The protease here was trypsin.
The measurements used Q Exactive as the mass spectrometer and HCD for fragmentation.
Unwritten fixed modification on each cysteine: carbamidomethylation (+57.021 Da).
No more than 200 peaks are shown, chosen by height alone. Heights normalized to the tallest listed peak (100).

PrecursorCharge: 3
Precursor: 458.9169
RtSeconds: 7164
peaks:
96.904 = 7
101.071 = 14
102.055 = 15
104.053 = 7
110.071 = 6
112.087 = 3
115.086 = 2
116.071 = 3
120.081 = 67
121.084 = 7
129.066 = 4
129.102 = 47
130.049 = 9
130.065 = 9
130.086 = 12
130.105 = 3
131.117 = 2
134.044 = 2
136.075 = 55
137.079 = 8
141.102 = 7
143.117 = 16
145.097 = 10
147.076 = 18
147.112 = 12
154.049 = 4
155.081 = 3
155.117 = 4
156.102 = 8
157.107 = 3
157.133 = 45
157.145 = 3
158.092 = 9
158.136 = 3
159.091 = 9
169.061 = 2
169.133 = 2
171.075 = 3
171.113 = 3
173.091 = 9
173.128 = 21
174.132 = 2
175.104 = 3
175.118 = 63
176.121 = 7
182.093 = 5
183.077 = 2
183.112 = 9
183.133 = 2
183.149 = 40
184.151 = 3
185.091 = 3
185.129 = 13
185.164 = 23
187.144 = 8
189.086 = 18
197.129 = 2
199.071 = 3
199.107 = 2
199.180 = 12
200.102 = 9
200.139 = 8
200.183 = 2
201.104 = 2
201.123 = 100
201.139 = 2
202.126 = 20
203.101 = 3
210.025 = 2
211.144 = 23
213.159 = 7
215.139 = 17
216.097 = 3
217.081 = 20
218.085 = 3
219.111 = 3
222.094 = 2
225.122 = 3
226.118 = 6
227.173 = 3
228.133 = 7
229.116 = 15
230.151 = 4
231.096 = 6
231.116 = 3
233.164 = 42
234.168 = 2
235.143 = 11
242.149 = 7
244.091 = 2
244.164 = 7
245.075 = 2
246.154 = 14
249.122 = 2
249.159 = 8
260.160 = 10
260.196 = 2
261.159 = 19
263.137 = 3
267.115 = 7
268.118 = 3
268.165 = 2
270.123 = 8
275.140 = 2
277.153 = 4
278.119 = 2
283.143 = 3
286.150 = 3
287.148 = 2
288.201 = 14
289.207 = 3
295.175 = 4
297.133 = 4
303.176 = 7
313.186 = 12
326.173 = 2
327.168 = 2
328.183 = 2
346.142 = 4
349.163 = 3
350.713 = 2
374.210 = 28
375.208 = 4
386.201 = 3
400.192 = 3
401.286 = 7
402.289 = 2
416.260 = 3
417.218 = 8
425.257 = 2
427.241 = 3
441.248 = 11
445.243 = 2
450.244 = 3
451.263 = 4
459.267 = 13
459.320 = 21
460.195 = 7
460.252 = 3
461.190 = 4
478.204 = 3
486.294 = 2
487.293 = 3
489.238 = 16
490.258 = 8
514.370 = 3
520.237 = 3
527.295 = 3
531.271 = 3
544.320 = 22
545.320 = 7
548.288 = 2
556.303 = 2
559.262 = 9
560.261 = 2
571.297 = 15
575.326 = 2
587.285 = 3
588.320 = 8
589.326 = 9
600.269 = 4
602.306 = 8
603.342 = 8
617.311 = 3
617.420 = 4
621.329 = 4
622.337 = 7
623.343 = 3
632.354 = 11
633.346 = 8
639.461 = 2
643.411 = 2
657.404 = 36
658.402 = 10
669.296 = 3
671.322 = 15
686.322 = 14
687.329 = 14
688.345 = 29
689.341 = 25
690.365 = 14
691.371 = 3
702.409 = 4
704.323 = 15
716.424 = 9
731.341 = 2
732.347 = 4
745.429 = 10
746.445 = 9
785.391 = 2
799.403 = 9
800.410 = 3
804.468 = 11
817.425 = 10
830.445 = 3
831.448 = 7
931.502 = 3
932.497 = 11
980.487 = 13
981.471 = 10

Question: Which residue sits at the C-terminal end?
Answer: R, arginine.

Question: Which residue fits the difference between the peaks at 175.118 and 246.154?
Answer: Spacing 71.036 -> alanine (A), residue mass 71.037.

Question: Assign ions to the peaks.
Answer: 175.118 y1 +R, 246.154 y2 +A, 374.210 y3 +Q, 489.238 y4 +D, 704.323 y6 +SQ, 817.425 y7 +I, 980.487 y8 +Y, 185.129 b2 +AL, 157.107 y1-H2O, 158.092 y1-NH3, 600.269 y5-NH3, 686.322 y6-H2O, 799.403 y7-H2O, 587.285 y10-NH3²⁺, 157.133 a2, 101.071 imm. Q, 112.087 imm. R-NH3, 136.075 imm. Y, 137.079 imm. Y iso1, 158.136 a2 iso1, 176.121 y1 iso1, 800.410 y7-H2O iso1

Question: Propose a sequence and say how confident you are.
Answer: ALPIYISQDQAR
Probability correct: 0.99

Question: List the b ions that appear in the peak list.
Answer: b2.